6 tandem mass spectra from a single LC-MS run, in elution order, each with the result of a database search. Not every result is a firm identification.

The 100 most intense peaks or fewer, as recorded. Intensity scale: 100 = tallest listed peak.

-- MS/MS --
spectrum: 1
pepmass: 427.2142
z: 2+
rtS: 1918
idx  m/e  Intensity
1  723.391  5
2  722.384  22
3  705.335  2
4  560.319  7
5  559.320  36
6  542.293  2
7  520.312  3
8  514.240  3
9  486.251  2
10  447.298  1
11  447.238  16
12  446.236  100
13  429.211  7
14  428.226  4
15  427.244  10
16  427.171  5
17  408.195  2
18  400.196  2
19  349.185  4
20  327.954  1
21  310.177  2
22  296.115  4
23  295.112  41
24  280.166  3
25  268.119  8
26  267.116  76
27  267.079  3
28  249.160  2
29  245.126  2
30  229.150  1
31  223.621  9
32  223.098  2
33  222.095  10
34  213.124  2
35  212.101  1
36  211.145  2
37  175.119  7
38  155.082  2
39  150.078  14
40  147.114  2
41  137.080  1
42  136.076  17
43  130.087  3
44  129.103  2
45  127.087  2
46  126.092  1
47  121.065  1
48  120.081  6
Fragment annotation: 175.12 -> y(1); 349.19 -> y(3); 446.24 -> y(4); 223.62 -> y(4)++; 559.32 -> y(5); 280.17 -> y(5)++; 722.38 -> y(6); 295.11 -> b(2); 408.20 -> b(3); 245.13 -> y(2)-NH3; 428.23 -> y(4)-H2O; 429.21 -> y(4)-NH3; 542.29 -> y(5)-NH3; 267.12 -> a(2); 211.15 -> IP internal; 136.08 -> immonium Y; 137.08 -> immonium Y M+1; 268.12 -> a(2) M+1; 296.12 -> b(2) M+1; 447.24 -> y(4) M+1; 560.32 -> y(5) M+1; 723.39 -> y(6) M+1
Putative IDs: {"MYIPSSR": "firm"}
Modifications: none
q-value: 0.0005
Residues whose order the peaks leave open: none

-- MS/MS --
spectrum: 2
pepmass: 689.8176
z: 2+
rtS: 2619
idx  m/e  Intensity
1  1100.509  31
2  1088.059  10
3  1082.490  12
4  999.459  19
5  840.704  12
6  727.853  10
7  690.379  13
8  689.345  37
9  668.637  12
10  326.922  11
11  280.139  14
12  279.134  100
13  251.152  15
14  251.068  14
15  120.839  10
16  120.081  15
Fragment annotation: 279.13 -> y(2); 251.15 -> b(2); 999.46 -> b(9); 1100.51 -> b(10); 1082.49 -> b(10)-H2O; 120.08 -> immonium F; 280.14 -> y(2) M+1
Putative IDs: {"LHAEEFSNATPY": "good"}
Modifications: none
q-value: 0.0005
Residues whose order the peaks leave open: L1-H2, A3-A9, P11-Y12

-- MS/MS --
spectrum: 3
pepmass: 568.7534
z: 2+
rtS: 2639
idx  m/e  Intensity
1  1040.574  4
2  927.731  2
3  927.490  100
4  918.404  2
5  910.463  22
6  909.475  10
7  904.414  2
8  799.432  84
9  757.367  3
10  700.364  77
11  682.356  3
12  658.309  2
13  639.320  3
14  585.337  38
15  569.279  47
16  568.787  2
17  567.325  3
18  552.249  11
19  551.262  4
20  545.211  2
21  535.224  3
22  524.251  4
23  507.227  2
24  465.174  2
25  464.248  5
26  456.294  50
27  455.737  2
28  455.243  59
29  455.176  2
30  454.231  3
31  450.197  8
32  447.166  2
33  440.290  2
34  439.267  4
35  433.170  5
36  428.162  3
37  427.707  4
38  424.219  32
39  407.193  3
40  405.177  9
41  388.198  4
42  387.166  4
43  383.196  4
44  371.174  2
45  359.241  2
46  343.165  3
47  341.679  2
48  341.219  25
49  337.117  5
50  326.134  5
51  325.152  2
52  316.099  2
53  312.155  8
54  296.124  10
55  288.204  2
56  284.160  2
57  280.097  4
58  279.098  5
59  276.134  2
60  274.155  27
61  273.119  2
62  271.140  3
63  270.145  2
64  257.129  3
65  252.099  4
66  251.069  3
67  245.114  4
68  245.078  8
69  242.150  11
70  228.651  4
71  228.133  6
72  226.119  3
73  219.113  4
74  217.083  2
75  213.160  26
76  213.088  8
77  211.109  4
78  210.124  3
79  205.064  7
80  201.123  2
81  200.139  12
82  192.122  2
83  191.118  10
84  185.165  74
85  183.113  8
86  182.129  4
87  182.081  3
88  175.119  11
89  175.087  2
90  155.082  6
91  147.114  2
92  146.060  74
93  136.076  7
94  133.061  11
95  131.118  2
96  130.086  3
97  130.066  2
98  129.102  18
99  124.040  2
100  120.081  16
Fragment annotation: none made
Putative IDs: no confident match

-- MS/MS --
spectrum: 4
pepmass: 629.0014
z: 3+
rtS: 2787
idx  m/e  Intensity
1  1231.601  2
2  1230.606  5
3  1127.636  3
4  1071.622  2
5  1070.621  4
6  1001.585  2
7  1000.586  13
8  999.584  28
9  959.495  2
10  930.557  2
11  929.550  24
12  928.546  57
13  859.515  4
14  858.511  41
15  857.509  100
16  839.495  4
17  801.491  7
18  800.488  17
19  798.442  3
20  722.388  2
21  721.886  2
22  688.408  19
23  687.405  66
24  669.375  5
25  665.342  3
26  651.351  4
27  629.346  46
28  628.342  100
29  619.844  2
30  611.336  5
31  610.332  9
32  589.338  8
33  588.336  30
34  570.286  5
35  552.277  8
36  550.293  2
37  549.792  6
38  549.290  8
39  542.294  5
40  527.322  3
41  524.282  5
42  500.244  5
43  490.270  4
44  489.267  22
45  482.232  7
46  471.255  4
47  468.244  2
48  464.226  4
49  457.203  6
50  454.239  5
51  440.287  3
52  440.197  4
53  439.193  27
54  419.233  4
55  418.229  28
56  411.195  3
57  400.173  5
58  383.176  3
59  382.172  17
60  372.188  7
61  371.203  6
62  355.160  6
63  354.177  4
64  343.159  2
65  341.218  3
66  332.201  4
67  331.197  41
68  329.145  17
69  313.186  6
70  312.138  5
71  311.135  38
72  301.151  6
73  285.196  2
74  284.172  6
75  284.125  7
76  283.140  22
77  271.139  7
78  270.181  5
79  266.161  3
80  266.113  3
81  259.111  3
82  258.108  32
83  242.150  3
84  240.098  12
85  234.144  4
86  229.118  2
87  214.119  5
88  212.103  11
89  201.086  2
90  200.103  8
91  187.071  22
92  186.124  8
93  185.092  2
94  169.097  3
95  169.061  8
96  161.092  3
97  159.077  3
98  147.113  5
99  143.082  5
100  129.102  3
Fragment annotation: 147.11 -> y(1); 959.50 -> y(8); 1230.61 -> y(11); 665.34 -> y(12)++; 721.89 -> y(13)++; 214.12 -> b(2); 343.16 -> b(3); 129.10 -> y(1)-H2O; 186.12 -> a(2); 722.39 -> y(13)++ M+1; 1231.60 -> y(11) M+1
Putative IDs: {"NVEVLVGDVQDQDAVRK with an M+1 precursor": "tentative"}

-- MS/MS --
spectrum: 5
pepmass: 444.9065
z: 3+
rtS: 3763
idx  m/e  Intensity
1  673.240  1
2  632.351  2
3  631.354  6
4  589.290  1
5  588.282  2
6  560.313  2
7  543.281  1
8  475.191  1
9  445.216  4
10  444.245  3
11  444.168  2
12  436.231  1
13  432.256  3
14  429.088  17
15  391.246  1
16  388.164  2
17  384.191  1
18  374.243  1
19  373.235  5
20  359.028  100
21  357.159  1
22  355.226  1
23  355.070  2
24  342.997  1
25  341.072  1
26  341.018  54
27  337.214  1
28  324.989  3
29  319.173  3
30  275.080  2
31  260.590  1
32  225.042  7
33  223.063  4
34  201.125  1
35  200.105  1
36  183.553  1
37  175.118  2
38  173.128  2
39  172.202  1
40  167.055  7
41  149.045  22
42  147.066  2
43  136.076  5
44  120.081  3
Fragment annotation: 175.12 -> y(1); 319.17 -> y(3); 432.26 -> y(4); 560.31 -> y(5); 631.35 -> y(6); 201.13 -> b(2); 475.19 -> b(4); 588.28 -> b(5); 543.28 -> y(5)-NH3; 173.13 -> a(2); 589.29 -> b(5) M+1; 632.35 -> y(6) M+1
Putative IDs: {"TVC(cam)NLIAQLGSR with an M+1 precursor": "good"}
Modifications: carbamidomethylation on C3
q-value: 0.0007
Residues whose order the peaks leave open: T1-V2, C3-N4, G10-S11

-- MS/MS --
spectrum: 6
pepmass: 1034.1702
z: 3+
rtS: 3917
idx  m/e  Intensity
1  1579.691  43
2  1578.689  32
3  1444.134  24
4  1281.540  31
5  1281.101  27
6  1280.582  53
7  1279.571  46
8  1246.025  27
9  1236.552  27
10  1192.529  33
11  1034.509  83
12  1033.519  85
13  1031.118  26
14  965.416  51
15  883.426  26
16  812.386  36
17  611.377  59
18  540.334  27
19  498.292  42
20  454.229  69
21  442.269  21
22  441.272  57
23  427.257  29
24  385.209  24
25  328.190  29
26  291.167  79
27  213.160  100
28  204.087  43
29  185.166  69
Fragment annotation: 291.17 -> y(3); 454.23 -> y(4); 965.42 -> y(8); 1192.53 -> y(10); 1279.57 -> y(11); 1578.69 -> y(14); 1280.58 -> y(23)++; 213.16 -> b(2); 441.27 -> b(4); 540.33 -> b(5); 611.38 -> b(6); 1236.55 -> y(22)-NH3++; 185.17 -> a(2); 1579.69 -> y(14) M+1
Putative IDs: {"VIIDVAPTELQQDVGNQSNLNSM(ox)YYSGK with an M+1 precursor": "good"}
Modifications: oxidation on M23
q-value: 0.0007
Residues whose order the peaks leave open: V1-I2, I3-D4, P7-V14, G15-Q17, N19-L20, N21-Y24, S26-K28

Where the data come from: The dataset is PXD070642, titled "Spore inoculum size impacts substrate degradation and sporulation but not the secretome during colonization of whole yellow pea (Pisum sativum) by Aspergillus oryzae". Species in the dataset: Lathyrus oleraceus and Aspergillus oryzae RIB40. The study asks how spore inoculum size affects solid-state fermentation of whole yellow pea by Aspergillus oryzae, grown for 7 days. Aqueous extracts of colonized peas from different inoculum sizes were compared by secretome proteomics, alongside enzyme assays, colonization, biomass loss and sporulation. Conditions of this sample: material: aqueous extract of colonized pea; time: 7 days; medium: whole yellow pea (solid-state fermentation). For digestion, trypsin was used. Spectrometer: Orbitrap Exploris 480.